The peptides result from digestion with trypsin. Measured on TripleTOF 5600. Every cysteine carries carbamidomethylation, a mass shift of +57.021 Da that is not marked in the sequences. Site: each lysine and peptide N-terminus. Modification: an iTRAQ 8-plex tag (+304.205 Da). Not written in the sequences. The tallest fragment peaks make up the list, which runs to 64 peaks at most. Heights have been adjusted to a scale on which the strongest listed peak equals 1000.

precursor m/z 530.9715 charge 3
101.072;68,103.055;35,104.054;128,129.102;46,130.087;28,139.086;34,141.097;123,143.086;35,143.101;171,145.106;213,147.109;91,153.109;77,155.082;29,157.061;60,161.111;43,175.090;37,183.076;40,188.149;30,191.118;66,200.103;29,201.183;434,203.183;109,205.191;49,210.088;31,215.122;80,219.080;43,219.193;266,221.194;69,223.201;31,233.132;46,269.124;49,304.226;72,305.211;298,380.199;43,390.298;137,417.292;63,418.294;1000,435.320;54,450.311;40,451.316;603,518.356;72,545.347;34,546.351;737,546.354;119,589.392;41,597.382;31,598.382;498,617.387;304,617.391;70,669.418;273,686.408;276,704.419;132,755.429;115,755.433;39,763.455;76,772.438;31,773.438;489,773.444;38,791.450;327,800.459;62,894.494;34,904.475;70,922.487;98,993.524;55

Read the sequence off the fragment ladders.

The neutral mass of the precursor (m/z 530.9715, 3+) is 1589.893 Da.

In the y series, reading runs from the C-terminus and begins at water plus a proton (19.018):
y1 451.316: +432.298 = K(+304.21)
y2 598.382: +147.066 = F
y3 669.418: +71.036 = A
y4 800.459: +131.041 = M
What remains between the final y ion and the whole peptide (MH+)? 790.44 = a stretch that the mass alone does not identify

From the N-terminus, the b series, with one proton (1.007) as its origin:
b1 418.294: +417.287 = L/I with the terminal +304.21
b2 546.354: +128.060 = Q
b3 617.391: +71.037 = A
b4 704.419: +87.028 = S
b5 791.450: +87.031 = S
b6 922.487: +131.037 = M
b7 993.524: +71.037 = A
Remaining mass between the last b ion and MH+ - H2O: 579.37 = a gap that could be F + K(+304.21)

So the match is IQASSMAFK, and its mass works out to 1589.906 Da. The steps do not tell L from I, so the letters chosen there are not shown by the ladders.

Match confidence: 99%
Marked peaks: 418.294 b1, 451.316 y1, 598.382 y2, 791.450 b5, 305.211 tag ion, 686.408 b4-H2O, 669.418 y3, 390.298 a1, 704.419 b4, 104.054 Imm-M, 546.354 b2, 922.487 b6, 763.455 a5, 518.356 a2, 904.475 b6-H2O, 617.391 b3, 101.072 Imm-Q, 800.459 y4, 993.524 b7, 219.080 int. SM, 589.392 a3, 773.444 b5-H2O, 894.494 a6, 200.103 int. QA